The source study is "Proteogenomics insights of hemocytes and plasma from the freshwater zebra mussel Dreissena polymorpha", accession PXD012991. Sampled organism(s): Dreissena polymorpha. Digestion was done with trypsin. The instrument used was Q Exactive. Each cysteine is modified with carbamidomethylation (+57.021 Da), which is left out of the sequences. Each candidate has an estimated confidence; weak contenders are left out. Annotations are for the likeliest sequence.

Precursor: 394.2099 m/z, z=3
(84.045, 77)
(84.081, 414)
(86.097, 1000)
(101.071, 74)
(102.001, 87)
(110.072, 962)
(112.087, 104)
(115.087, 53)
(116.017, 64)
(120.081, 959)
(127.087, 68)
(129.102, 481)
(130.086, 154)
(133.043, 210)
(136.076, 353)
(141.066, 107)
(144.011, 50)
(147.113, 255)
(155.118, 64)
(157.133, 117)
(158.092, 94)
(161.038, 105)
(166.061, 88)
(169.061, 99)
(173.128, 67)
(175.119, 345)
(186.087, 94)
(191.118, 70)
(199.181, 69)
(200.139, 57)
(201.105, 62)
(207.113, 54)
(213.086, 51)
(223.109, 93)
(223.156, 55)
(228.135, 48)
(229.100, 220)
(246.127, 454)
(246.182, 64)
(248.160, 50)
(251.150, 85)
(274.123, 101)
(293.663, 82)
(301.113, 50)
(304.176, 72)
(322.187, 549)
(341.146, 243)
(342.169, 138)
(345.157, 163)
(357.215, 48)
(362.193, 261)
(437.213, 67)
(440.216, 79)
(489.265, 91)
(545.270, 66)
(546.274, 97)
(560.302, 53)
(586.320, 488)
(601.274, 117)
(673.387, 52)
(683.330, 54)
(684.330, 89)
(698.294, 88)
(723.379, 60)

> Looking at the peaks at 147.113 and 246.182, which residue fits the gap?
Gap 99.069: valine (V), residue mass 99.068.

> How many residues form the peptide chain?
10 residues long.

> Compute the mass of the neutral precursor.
It comes to 1179.608 Da, via (m/z − 1.00728) × 3.

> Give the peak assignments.
| m/z | ion |
|---|---|
| 147.113 | y1 |
| 246.182 | y2 |
| 489.265 | y4 |
| 586.320 | y5 |
| 293.663 | y5²⁺ |
| 723.379 | y6 |
| 362.193 | y6²⁺ |
| 274.123 | b2 |
| 345.157 | b3 |
| 129.102 | y1-H2O |
| 130.086 | y1-NH3 |
| 357.215 | y3-NH3 |
| 133.043 | a1 |
| 246.127 | a2 |
| 322.187 | AIH internal |
| 341.146 | PDQ internal |
| 440.216 | PDQV internal |
| 84.045 | imm(Q-NH3) |
| 84.081 | imm(K-NH3) |
| 86.097 | imm(L/I) |
| 101.071 | imm(Q) |
| 110.072 | imm(H) |

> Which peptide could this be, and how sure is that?
CLAIHPDQVK
Certainty: 0.99